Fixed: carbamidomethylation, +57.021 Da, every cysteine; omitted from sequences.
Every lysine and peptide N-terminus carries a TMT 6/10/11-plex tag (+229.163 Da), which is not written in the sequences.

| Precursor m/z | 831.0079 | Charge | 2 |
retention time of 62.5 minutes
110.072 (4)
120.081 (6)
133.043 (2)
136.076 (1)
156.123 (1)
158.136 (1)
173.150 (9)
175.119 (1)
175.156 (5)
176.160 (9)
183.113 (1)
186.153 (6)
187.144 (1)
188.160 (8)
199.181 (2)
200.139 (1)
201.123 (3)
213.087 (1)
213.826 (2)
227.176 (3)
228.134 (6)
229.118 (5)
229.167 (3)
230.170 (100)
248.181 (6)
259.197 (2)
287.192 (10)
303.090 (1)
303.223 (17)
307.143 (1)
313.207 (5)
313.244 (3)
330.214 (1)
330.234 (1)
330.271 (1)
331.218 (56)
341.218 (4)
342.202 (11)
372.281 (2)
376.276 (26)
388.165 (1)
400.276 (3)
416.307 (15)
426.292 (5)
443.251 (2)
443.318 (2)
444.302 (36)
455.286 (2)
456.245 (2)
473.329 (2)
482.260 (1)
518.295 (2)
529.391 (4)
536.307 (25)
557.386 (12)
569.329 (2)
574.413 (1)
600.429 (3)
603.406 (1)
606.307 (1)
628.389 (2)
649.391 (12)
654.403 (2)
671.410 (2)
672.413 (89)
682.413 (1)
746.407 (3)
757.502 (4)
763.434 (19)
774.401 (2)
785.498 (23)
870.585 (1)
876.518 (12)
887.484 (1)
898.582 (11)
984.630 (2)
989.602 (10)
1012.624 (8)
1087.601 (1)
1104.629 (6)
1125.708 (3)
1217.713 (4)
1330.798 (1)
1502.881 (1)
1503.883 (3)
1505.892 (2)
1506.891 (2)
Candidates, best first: {"TIIDIINLCK": "high, 99%"}
Mods: only the fixed ones
Chemical formula: C69[13C]8H135N15[15N]2O20S
Calculated monoisotopic mass: 1659.9999 Da
Mass error: +0.8 ppm
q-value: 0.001
Protein: 26S proteasome regulatory subunit p55, putative (PF3D7_1017900, Q8IJM0)
Protein positions: 105-114
Observed mass: 1660.001 Da
Peaks accounted for: imm C(cam) 133.043, II-CO internal 199.181, IN-CO internal 200.139, ID-CO internal 201.123, II internal 227.176, IN internal 228.134, ID internal 229.118, whole tag 230.170, a1+ 303.223, b1+ 331.218, IIN internal 341.218, IID internal 342.202, y1+ 376.276, NLC internal 388.165, a2+ 416.307, b2-H2O+ 426.292, b2+ 444.302, IIDI internal 455.286, DIIN internal 456.245, y2-H2O+ 518.295, a3+ 529.391, y2+ 536.307, b3+ 557.386, y3+ 649.391, b4-H2O+ 654.403, b4+ 672.413, y4-NH3+ 746.407, a5+ 757.502, y4+ 763.434, b5+ 785.498, a6+ 870.585, y5+ 876.518, b6+ 898.582, a7+ 984.630, y6+ 989.602, b7+ 1012.624, y7-NH3+ 1087.601, y7+ 1104.629, b8+ 1125.708, y8+ 1217.713, y9+ 1330.798

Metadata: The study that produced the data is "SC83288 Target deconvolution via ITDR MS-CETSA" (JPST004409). Sample source (organism): Plasmodium falciparum. Live parasite cells treated with SC83288 dose series or DMSO, heat challenged, soluble proteins digested, TMT labelled (DMSO TMT131, highest dose TMT126), pooled, high-pH reversed-phase fractionated into 20 fractions, analysed on Q Exactive. The sample: run type: fraction series; material: live cells; treatment: SC83288 dose series and vehicle (DMSO); thermal challenge temperature: 37 °C; TMT channels: 10-point SC83288 concentration range and DMSO; fraction: 8. Proteolysis: trypsin. The fragmentation method was HCD, and the measurements were made on Q Exactive.